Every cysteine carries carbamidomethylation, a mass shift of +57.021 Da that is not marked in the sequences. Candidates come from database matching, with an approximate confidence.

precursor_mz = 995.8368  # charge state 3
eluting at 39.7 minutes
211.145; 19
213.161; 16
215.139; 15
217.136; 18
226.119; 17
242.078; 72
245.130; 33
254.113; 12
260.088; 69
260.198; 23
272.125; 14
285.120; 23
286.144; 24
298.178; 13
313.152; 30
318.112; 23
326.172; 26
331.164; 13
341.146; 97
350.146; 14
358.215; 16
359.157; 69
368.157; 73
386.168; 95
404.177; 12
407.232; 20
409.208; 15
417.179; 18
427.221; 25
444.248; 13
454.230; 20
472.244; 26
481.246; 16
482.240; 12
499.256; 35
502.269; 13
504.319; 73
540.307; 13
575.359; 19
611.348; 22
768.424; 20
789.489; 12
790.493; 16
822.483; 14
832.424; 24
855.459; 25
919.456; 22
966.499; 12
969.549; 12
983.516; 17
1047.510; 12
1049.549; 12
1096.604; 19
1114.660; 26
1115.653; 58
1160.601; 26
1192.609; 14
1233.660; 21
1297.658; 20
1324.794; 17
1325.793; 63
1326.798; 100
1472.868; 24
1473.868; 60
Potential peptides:
- DGSVIMGEVIEMSGGLLHIQSPAAADM[+15.9949]IK (strong, 90%)
PTMs: oxidation on M27
Precursor error: +7.7 ppm
Matched intensity: 38%
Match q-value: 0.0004
Taxon: Nitrospira moscoviensis
Assignments: 341.15 (b4-H2O) | 242.08 (b3-H2O) | 260.09 (b3) | 359.16 (b4) | 313.15 (QSP internal) | 1160.60 (y11) | 472.24 (b5) | 855.46 (y9-CH4SO) | 832.42 (y8) | 260.20 (y2) | 318.11 (MGE internal) | 919.46 (y9) | 1233.66 (y12-CH4SO) | 454.23 (b5-H2O) | 407.23 (y3) | 768.42 (y8-CH4SO) | 1297.66 (y12) | 1096.60 (y11-CH4SO) | 417.18 (MGEV internal) | 983.52 (y10-CH4SO) | 331.16 (a4) | 444.25 (a5) | 1047.51 (y10)
Another precursor seems to contribute: NSTTIFPIPIDTLAPFIK/2 at m/z 994.57, with 404.18 (b4) | 504.32 (y4) | 575.36 (y5) | 789.49 (y7) | 1324.79 (y12)

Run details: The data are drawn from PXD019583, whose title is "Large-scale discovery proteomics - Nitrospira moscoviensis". The sample was taken from Nitrospira moscoviensis. The sample: strain: M-1; genome: NZ_CP011801.1; material: cells; medium: NOB mineral salts medium with nitrite; setting: membrane bioreactor, steady state; extract: membrane protein fraction (DDM solubilised). Digestion: trypsin. Source instrument: Q Exactive.